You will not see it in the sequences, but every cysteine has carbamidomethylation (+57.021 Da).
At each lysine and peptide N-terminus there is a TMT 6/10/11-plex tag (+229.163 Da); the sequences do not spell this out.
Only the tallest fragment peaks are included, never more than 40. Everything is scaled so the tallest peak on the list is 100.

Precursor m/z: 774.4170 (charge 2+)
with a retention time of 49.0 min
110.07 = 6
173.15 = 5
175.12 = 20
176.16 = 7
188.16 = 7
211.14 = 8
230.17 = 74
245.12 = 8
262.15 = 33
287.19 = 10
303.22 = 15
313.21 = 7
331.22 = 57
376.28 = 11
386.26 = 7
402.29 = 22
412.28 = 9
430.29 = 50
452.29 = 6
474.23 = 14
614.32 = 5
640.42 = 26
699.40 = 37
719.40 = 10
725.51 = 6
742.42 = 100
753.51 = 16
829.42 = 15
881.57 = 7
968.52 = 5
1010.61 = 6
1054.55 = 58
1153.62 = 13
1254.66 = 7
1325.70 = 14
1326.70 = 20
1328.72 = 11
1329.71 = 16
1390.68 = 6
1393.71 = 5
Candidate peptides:
  TVPLIQEM(+15.99)ESR, probability 0.99
Chemical formula: C63[13C]4H115N16[15N]O22S | Matched intensity: 71% | Cleavages seen: 8 of 10 | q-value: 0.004 | Measured neutral mass: 1546.819 Da | Cleavage: one end was not made by the enzyme | Stretches of unproven order: P3-L4, M8-E9
Fragment annotation: y(1) 175.12, cleaved tag 230.17, y(2)-NH3 245.12, y(2) 262.15, a(1) 303.22, b(1) 331.22, a(2) 402.29, b(2)-H2O 412.28, b(2) 430.29, PLIQ internal 452.29, y(4)-CH4SO 474.23, b(4) 640.42, a(5) 725.51, precursor-CH4SO(2+) 742.42, b(5) 753.51, b(6) 881.57, b(7) 1010.61, y(9)-CH4SO 1054.55, y(10)-CH4SO 1153.62

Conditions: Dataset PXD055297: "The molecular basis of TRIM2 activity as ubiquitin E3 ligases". Species listed for the study: Homo sapiens and Mus musculus. The sample: method: TMT isobaric labelling, high pH reversed-phase fractionation, nanoLC-MS/MS DDA; fraction: fraction 10. Digestion enzyme: trypsin. The technique used to fragment the peptides was HCD.